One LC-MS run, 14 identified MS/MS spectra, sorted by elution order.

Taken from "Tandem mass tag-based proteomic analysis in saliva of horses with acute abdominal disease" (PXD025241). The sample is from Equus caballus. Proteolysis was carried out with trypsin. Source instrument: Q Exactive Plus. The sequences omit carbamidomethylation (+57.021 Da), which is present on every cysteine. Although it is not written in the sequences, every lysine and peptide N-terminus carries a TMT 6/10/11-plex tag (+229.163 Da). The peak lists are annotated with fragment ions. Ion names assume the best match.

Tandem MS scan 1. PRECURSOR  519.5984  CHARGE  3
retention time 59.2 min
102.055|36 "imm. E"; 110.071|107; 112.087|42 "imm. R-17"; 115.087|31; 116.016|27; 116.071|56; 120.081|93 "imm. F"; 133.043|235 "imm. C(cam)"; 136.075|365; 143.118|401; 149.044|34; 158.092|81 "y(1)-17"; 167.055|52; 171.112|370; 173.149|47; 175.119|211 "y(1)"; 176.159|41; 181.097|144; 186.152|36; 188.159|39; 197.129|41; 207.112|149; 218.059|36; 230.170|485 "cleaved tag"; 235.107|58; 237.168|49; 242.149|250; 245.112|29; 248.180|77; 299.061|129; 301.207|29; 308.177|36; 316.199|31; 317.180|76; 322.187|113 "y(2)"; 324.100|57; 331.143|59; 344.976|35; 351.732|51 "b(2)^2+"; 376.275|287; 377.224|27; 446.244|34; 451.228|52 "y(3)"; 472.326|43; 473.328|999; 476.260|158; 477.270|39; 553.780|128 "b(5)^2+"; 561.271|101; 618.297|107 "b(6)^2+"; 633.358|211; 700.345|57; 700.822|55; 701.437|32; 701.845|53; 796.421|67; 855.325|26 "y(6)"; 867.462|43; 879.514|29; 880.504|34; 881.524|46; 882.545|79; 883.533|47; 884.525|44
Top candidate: KDECDEFR, 90%
Error: +1.8 ppm
Cleavages seen: 4 of 7
Protein's organism: Equus caballus
Residues the ladder does not order: K1-D2, E3-D5

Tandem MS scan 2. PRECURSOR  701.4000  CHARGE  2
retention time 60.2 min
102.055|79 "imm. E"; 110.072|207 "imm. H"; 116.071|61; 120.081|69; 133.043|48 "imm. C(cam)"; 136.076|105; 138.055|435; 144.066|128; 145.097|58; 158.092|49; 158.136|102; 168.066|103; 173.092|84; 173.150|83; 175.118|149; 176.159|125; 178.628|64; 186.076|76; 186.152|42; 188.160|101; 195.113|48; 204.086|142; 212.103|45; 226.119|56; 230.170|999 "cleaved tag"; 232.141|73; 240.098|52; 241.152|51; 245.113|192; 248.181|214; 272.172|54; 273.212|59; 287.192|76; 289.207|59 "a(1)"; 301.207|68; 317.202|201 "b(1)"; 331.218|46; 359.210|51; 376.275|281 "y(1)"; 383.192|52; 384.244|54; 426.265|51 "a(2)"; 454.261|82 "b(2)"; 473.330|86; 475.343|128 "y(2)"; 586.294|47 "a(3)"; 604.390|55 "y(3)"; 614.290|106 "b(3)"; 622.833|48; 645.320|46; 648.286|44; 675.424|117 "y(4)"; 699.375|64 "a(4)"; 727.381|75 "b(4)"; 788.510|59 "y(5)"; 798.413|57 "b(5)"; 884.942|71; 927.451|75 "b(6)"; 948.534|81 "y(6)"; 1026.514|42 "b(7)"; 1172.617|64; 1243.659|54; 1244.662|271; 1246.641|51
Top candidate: SHCIAEVK, 99%
Error: +0.2 ppm
Cleavages seen: 7 of 7
Protein's organism: Equus caballus
Residues the ladder does not order: none

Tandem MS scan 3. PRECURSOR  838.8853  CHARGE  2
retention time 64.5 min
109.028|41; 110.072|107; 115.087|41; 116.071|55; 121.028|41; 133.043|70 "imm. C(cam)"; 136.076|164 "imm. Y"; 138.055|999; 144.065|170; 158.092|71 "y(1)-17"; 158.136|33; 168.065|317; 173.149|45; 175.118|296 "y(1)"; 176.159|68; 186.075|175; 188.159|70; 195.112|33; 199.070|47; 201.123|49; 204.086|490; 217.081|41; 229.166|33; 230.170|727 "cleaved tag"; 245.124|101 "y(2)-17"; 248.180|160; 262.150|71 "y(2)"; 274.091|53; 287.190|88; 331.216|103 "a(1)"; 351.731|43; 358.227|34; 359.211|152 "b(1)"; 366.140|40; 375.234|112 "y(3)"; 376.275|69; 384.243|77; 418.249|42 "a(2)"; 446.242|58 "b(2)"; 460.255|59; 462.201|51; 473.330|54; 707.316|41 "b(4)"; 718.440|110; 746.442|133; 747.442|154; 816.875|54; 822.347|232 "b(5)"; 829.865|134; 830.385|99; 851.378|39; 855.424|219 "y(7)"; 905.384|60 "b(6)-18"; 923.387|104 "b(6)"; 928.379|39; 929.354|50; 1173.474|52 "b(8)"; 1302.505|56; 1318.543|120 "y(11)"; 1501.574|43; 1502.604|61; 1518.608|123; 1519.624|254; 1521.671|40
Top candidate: ESTCDTYSELSR, 99%
Error: -0.1 ppm
Cleavages seen: 9 of 11
Protein's organism: Equus caballus
Residues the ladder does not order: T3-C4, Y7-S8

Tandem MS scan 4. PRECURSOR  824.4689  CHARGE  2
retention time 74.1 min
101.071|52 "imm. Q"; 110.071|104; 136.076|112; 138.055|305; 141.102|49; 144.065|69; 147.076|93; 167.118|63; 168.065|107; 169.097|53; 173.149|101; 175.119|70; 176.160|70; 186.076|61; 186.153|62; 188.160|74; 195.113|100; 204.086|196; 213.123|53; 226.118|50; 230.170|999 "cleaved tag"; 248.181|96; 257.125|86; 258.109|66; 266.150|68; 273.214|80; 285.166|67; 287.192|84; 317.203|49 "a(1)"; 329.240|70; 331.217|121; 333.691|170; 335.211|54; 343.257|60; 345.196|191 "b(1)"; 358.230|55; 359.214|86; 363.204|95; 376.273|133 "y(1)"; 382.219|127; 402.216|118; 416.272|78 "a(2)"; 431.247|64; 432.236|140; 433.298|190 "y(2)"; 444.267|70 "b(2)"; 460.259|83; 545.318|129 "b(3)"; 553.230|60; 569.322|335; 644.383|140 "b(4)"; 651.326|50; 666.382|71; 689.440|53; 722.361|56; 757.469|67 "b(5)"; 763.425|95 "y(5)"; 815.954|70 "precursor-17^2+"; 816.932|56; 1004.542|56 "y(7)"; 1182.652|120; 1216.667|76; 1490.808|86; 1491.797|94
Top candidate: DVTVLQNTDGK, 99%
Error: -0.8 ppm
Cleavages seen: 8 of 10
Protein's organism: Equus caballus
Residues the ladder does not order: N7-D9

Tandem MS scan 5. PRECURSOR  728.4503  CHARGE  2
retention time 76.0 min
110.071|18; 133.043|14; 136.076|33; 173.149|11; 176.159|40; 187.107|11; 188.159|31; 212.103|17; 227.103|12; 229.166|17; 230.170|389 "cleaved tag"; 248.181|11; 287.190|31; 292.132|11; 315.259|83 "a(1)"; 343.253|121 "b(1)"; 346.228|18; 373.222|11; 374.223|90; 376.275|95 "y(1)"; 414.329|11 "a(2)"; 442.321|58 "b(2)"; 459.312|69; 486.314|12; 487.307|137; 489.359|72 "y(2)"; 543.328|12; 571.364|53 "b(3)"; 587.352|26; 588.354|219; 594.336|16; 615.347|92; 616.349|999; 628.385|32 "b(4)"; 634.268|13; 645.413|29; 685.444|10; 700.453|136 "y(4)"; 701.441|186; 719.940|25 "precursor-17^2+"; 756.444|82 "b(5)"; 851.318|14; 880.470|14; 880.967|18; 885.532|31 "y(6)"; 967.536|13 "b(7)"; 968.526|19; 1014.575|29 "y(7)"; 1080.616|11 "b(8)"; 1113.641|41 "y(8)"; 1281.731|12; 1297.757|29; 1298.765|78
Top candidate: IVEGQPNLK, 99%
Error: -0.1 ppm
Cleavages seen: 7 of 8
Protein's organism: Equus caballus
Residues the ladder does not order: P6-N7

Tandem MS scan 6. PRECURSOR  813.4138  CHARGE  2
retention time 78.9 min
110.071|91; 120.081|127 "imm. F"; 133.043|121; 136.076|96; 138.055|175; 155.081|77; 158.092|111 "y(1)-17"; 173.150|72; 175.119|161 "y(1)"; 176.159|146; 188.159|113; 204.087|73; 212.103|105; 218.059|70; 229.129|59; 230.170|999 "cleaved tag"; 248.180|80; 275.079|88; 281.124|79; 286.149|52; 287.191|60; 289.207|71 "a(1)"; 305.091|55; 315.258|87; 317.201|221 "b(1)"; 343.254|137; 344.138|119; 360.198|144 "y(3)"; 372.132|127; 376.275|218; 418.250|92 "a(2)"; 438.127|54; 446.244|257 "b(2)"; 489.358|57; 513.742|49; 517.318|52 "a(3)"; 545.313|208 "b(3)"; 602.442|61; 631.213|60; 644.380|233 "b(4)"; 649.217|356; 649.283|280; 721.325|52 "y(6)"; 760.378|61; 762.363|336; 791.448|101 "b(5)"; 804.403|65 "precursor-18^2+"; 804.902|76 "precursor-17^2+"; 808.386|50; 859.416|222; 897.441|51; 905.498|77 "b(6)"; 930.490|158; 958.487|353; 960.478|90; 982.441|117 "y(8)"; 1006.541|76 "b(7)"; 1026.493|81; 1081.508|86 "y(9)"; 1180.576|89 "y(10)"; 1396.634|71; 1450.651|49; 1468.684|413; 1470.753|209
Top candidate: SEVVFNTMEQGR, 99%
Error: +3.0 ppm
Cleavages seen: 9 of 11
Protein's organism: Equus caballus
Residues the ladder does not order: M8-E9, Q10-G11

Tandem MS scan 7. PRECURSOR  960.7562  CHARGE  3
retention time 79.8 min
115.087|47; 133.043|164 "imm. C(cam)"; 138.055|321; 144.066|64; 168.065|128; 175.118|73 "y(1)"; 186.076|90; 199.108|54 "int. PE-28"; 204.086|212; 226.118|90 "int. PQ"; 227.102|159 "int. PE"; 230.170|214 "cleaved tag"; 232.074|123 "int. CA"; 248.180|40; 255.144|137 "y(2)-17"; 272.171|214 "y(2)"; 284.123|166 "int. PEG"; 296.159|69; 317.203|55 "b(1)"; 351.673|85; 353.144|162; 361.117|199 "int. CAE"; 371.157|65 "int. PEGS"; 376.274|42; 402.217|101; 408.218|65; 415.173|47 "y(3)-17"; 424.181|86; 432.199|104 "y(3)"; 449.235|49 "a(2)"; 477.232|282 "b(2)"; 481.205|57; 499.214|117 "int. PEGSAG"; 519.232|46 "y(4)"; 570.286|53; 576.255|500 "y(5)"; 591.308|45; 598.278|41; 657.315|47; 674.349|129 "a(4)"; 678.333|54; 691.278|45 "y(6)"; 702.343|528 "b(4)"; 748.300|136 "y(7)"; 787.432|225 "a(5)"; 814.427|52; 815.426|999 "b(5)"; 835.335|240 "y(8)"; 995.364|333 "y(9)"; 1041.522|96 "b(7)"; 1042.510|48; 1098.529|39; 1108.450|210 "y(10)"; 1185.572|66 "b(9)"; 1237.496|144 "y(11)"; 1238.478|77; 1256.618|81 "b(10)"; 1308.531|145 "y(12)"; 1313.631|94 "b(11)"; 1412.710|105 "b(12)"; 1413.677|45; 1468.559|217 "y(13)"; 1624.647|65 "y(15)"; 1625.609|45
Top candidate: SCPQLPEGSAGVCAELCSGDGSCPR, 99%
Error: -1.4 ppm
Cleavages seen: 21 of 24
Protein's organism: Equus caballus
Residues the ladder does not order: P3-Q4, P6-E7, G8-S9

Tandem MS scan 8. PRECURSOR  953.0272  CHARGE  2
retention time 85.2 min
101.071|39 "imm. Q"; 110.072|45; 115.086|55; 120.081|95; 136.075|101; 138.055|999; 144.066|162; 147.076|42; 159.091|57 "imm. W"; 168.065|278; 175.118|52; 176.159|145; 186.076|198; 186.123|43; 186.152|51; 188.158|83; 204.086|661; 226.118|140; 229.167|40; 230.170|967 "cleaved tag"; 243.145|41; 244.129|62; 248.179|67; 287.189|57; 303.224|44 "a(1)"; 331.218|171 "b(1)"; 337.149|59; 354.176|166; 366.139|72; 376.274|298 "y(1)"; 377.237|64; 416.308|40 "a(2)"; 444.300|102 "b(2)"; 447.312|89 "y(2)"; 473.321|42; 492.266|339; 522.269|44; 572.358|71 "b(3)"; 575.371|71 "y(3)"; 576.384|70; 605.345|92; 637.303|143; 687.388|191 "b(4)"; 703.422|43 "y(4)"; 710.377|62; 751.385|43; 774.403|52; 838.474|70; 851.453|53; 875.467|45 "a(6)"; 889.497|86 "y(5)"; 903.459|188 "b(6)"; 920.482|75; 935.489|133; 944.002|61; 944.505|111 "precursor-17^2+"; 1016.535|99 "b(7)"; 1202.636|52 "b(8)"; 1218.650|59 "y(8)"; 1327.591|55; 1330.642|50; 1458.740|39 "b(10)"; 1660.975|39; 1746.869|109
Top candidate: TIQDSEIWQQAK, 99%
Error: -0.6 ppm
Cleavages seen: 10 of 11
Residues the ladder does not order: S5-E6

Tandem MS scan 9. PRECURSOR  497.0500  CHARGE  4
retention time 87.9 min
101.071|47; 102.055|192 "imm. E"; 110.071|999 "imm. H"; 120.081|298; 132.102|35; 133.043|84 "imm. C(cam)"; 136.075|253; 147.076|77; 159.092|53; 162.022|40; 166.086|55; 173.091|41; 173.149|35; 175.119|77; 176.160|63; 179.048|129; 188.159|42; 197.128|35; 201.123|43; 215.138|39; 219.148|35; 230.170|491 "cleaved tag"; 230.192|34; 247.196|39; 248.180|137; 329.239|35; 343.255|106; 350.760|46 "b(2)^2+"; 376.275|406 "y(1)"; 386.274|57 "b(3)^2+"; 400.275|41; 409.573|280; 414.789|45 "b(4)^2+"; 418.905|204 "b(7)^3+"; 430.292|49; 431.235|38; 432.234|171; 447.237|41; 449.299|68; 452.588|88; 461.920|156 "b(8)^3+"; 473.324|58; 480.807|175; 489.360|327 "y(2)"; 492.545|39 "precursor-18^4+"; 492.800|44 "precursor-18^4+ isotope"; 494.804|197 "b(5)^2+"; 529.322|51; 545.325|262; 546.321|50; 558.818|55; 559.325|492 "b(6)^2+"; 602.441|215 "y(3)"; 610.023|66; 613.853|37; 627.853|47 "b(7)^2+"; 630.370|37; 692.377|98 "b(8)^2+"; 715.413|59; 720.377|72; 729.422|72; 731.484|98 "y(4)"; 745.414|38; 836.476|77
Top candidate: KIAGCEHELLK, 99%
Error: -2.0 ppm
Cleavages seen: 9 of 10
Residues the ladder does not order: K1-I2

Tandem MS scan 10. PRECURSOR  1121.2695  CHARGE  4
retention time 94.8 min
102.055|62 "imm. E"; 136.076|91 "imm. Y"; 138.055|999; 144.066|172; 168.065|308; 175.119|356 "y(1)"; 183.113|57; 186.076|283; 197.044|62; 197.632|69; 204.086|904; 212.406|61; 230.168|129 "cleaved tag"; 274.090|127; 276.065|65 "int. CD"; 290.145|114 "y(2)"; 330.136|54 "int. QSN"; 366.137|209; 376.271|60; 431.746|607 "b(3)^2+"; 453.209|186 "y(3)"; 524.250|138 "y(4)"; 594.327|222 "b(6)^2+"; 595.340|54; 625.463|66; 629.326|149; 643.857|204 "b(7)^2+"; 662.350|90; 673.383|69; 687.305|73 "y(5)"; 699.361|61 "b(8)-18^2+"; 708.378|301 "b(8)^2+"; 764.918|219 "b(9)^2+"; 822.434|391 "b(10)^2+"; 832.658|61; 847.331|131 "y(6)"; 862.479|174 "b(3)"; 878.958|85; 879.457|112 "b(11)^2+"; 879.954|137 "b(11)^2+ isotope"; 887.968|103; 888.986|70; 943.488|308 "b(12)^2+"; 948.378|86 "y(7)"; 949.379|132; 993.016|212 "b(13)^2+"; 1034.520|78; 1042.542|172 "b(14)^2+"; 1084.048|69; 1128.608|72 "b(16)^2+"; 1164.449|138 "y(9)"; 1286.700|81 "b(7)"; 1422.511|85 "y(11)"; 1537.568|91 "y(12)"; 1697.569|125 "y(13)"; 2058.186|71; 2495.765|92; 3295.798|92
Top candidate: KCDPVEVELDNQVVTASQSNICDEESETCYAYDR, 99%
Error: +3.1 ppm
Cleavages seen: 22 of 33
Residues the ladder does not order: K1-D3, P4-E6, T15-A16, S17-I21, S26-E27

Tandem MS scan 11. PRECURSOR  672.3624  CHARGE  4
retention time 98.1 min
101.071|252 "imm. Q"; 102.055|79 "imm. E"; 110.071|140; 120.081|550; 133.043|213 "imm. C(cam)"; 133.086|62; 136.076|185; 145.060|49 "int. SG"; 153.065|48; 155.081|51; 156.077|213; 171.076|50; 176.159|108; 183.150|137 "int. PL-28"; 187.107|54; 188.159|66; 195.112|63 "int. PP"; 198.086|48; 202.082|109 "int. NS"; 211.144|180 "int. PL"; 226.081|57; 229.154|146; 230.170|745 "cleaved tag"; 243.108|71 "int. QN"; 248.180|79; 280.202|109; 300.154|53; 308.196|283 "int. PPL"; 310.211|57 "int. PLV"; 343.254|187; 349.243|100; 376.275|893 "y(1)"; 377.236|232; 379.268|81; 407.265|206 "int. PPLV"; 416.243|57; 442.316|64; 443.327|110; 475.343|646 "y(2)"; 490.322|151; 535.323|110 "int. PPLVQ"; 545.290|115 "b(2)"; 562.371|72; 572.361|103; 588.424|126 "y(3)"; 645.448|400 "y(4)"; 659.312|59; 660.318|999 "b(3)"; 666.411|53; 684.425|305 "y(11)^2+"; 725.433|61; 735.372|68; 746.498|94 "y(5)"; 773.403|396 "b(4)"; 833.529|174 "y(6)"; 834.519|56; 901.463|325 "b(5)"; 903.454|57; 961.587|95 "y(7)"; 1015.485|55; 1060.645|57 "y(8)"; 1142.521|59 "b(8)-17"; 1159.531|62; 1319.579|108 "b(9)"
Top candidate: WEDIQNSGCPPLVQSTGLVK, 99%
Error: +0.1 ppm
Cleavages seen: 13 of 19
Protein's organism: Equus caballus
Residues the ladder does not order: W1-E2, N6-C9, P10-L12

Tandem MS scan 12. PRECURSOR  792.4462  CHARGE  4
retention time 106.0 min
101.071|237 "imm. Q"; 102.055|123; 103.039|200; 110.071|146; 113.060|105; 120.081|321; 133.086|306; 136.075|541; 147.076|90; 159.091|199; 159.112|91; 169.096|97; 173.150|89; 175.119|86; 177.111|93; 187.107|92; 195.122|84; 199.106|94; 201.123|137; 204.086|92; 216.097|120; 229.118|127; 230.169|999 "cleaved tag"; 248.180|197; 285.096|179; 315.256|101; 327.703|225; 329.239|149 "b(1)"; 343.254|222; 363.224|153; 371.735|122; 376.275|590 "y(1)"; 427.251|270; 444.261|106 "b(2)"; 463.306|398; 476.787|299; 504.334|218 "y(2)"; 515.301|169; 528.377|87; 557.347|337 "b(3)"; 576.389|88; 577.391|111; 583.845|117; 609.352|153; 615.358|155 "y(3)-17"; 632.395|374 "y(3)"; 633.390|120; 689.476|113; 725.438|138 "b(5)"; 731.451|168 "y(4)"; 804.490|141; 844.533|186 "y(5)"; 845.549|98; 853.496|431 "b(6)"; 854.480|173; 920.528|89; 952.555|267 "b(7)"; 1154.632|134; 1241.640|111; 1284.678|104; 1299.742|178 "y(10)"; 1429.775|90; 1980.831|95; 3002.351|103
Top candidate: VDLPAQVLTSVSVSQNPDGSVLVQQK, 90%
Error: -3.0 ppm
Cleavages seen: 12 of 25
Protein's organism: Equus caballus
Residues the ladder does not order: P4-A5, L8-N16, P17-V21

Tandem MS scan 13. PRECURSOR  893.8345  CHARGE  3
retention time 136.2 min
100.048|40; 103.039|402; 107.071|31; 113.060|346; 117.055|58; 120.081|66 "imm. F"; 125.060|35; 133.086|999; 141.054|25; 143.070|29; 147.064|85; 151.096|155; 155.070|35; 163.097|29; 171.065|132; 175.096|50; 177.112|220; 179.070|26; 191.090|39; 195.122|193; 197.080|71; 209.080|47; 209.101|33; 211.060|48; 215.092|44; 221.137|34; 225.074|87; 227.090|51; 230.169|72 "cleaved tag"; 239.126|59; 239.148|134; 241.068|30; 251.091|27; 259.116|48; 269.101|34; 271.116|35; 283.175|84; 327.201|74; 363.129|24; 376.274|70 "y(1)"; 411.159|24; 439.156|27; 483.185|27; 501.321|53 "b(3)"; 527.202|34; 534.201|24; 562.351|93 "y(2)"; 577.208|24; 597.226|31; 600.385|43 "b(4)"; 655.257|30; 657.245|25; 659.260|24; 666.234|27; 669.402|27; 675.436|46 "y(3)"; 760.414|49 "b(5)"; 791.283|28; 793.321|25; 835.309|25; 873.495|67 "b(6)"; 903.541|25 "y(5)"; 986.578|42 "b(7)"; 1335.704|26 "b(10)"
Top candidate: ATVVCLISDFSPSGLEVIWK, 90%
Error: +2.1 ppm
Cleavages seen: 10 of 19
Residues the ladder does not order: A1-V3, S8-F10, S11-L15, E16-V17

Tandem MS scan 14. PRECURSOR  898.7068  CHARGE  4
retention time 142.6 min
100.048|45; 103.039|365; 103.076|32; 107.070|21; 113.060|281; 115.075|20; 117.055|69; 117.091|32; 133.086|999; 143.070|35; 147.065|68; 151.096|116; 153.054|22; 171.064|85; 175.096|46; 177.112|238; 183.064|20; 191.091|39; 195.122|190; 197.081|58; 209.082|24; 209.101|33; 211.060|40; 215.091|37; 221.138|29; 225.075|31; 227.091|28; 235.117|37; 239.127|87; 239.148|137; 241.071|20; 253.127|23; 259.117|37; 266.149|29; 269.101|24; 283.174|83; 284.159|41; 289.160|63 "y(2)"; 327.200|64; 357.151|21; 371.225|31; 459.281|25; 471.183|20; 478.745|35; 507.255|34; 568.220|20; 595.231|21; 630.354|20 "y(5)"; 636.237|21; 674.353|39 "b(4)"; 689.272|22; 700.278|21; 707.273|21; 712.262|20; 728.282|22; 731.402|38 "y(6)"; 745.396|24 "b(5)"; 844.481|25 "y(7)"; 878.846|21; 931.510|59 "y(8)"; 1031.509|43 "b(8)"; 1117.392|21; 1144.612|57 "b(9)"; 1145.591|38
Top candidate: VETDAQTGLPSVVLGECSDDSASISLTLLDNR, 90%
Error: +4.4 ppm
Cleavages seen: 9 of 31
Residues the ladder does not order: V1-D4, Q6-G8, P10-I24, L28-D30, N31-R32